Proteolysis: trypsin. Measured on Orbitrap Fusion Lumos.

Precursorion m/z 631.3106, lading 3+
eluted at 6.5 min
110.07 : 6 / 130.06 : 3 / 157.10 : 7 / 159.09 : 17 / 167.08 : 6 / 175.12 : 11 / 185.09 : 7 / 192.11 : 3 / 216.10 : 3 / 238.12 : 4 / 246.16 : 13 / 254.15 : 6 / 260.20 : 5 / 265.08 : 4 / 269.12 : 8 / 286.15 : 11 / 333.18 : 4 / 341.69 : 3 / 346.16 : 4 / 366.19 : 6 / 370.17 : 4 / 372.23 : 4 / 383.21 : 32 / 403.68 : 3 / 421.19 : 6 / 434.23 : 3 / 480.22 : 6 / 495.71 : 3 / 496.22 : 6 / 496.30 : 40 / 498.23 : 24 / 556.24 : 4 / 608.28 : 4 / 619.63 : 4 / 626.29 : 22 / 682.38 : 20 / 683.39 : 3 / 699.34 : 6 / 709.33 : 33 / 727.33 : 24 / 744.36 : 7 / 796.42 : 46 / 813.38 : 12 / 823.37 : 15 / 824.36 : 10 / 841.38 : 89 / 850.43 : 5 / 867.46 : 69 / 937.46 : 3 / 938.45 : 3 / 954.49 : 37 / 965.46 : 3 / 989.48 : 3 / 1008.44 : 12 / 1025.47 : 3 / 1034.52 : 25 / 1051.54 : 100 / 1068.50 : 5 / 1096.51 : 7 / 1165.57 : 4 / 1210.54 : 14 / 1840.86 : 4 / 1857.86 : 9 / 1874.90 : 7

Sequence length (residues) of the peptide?
16 amino acid residues.

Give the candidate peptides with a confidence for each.
  ERPDQTNPSANWLHAR - 99%

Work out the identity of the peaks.
110.07 [immonium H], 157.10 [int. PS-CO], 159.09 [immonium W], 167.08 [int. PS-H2O], 175.12 [y(1)], 185.09 [int. PS], 192.11 [y(3)++], 216.10 [int. TN], 246.16 [y(2)], 269.12 [b(2)-NH3], 286.15 [b(2)], 333.18 [y(5)-NH3++], 341.69 [y(5)++], 366.19 [y(3)-NH3], 370.17 [int. NPSA], 383.21 [y(3)], 421.19 [b(7)++], 434.23 [y(7)++], 480.22 [b(4)-H2O], 496.30 [y(4)], 498.23 [b(4)], 608.28 [b(5)-H2O], 626.29 [b(5)], 682.38 [y(5)], 699.34 [a(6)], 709.33 [b(6)-H2O], 727.33 [b(6)], 796.42 [y(6)], 813.38 [a(7)], 823.37 [b(7)-H2O], 824.36 [b(7)-NH3], 841.38 [b(7)], 850.43 [y(7)-NH3], 867.46 [y(7)], 937.46 [y(8)-NH3], 954.49 [y(8)], 1008.44 [b(9)-NH3], 1025.47 [b(9)], 1034.52 [y(9)-NH3], 1051.54 [y(9)], 1068.50 [a(10)], 1096.51 [b(10)], 1165.57 [y(10)], 1210.54 [b(11)]

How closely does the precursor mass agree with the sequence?
The error is +0.8 ppm, given a calculated m/z of 631.3101.

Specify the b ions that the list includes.
b2, b4, b5, b6, b7, b9, b10 and b11.

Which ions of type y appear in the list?
y1, y2, y3, y4, y5, y6, y7, y8, y9 and y10.